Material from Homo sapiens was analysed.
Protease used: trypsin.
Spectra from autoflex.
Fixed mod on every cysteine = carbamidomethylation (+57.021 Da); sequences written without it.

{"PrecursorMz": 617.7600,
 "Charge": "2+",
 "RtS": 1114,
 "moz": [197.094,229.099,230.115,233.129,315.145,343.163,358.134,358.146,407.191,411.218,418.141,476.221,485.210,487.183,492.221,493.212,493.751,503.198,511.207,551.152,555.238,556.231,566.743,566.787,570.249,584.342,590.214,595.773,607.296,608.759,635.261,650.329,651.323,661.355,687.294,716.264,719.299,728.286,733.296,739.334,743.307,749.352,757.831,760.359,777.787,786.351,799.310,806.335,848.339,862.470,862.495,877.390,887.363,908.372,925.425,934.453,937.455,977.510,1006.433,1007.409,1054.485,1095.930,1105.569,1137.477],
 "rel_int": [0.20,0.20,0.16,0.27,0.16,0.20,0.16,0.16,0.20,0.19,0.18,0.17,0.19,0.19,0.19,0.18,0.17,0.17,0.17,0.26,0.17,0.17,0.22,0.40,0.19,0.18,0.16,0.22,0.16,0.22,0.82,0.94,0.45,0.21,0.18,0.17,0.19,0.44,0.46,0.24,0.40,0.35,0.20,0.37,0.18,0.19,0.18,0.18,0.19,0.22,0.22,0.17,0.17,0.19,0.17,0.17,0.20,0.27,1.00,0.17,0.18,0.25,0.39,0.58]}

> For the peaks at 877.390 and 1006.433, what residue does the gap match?
With a residue mass of 129.043, glutamate (E) matches the gap of 129.043.

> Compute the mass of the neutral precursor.
(m/z − 1.00728) × 2 = 1233.505 Da.

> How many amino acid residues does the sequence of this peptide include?
10 residues long.

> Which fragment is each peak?
635.261 is y5, 877.390 is y7 +EL, 1006.433 is y8 +E, 1137.477 is y9 +M, 229.099 is b2 +PM, 358.146 is b3 +E, 487.183 is b4 +E, 687.294 is b6 +LS, 608.759 is prec-18^2

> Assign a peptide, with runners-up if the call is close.
1) PMEELSEEDR | 0.99

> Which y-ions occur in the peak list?
y5, y7, y8 and y9.

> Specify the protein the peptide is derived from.
Formin-like protein 1 (FMNL1, O95466), residues 774 to 783.

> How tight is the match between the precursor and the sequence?
With a calculated m/z of 617.7664, the error comes to -10.4 ppm.

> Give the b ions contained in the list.
b2, b3, b4 and b6.